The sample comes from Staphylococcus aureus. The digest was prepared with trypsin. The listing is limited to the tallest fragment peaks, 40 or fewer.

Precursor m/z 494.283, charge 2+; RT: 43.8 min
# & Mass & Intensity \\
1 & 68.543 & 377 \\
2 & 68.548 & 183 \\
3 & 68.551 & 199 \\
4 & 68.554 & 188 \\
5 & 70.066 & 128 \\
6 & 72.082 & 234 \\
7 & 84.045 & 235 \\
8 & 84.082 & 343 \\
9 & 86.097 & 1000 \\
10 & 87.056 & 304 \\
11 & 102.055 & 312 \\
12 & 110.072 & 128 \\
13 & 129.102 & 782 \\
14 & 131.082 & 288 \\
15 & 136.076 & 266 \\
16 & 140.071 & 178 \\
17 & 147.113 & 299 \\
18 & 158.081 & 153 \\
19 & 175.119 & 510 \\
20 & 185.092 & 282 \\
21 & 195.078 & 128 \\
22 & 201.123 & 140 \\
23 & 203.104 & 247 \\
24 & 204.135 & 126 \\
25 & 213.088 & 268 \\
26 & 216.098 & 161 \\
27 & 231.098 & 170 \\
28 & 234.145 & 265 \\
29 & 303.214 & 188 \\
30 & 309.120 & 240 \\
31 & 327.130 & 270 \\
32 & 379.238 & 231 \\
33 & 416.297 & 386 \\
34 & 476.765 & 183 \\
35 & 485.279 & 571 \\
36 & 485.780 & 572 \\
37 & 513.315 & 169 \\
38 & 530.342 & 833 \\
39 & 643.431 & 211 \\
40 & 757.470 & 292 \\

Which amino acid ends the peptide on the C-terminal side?
R = arginine.

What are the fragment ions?
175.119 is y1, 303.214 is y2, 416.297 is y3, 530.342 is y4, 643.431 is y5, 757.470 is y6, 379.238 is y6^2+, 231.098 is b2, 513.315 is y4-NH3, 213.088 is b2-H2O, 327.130 is b3-H2O, 102.055 is a1, 203.104 is a2, 485.279 is parent-H2O^2+, 216.098 is internal-TN, 84.045 is Imm-E-H2O, 84.082 is Imm-K-NH3, 86.097 is Imm-L/I, 87.056 is Imm-N, 485.780 is parent-H2O^2+ isotope

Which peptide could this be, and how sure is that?
- ETNLNIKR - 99%

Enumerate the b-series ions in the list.
b2.

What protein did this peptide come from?
Small ribosomal subunit protein uS13 (rpsM, P66387), residues 72 to 79.

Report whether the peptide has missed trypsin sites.
Yes: after K7 (1 in all).

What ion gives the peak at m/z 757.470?
m/z 757.470: y6, the last 6 residues (NLNIKR), charge 1+.